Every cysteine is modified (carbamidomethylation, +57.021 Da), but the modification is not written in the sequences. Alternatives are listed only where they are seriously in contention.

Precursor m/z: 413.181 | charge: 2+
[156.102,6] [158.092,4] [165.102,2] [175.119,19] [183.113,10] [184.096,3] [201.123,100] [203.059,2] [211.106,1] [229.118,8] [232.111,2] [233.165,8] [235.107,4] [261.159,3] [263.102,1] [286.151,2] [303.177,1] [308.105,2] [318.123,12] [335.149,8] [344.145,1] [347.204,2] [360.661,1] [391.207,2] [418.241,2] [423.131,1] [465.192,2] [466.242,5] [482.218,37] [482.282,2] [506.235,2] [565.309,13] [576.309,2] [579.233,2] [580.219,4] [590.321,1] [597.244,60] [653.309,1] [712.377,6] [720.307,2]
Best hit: FGDAEMR
Conf.: 90%
Also possible: none found
Elemental formula: C34H52N10O12S
Share of listed intensity explained: 7%
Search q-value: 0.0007
From protein: TRAP transporter small permease protein (SPO1464, Q5LTF0)
Protein's organism: Ruegeria pomeroyi
Neutral mass: 824.347 Da
Residues whose order the peaks leave open: F1-D3, A4-M6
Assignments:
[156.102,6][unknown] [158.092,4][y1-NH3] [165.102,2][unknown] [175.119,19][y1] [183.113,10][unknown] [184.096,3][unknown] [201.123,100][unknown] [203.059,2][unknown] [211.106,1][unknown] [229.118,8][unknown] [232.111,2][unknown] [233.165,8][unknown] [235.107,4][unknown] [261.159,3][unknown] [263.102,1][unknown] [286.151,2][unknown] [303.177,1][unknown] [308.105,2][unknown] [318.123,12][unknown] [335.149,8][unknown] [344.145,1][unknown] [347.204,2][unknown] [360.661,1][unknown] [391.207,2][unknown] [418.241,2][unknown] [423.131,1][unknown] [465.192,2][unknown] [466.242,5][unknown] [482.218,37][unknown] [482.282,2][unknown] [506.235,2][y4] [565.309,13][unknown] [576.309,2][unknown] [579.233,2][unknown] [580.219,4][unknown] [590.321,1][unknown] [597.244,60][unknown] [653.309,1][unknown] [712.377,6][unknown] [720.307,2][unknown]

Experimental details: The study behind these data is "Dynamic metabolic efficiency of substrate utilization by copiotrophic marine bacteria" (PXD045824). Species in the dataset: Alteromonas macleodii and Ruegeria pomeroyi DSS-3. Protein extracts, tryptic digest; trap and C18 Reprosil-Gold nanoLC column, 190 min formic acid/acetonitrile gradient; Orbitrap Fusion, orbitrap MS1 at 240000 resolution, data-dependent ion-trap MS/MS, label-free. Conditions of this sample: strain: DSS-3; material: cells; medium: acetate. The protease here was trypsin. Measured on Orbitrap Fusion.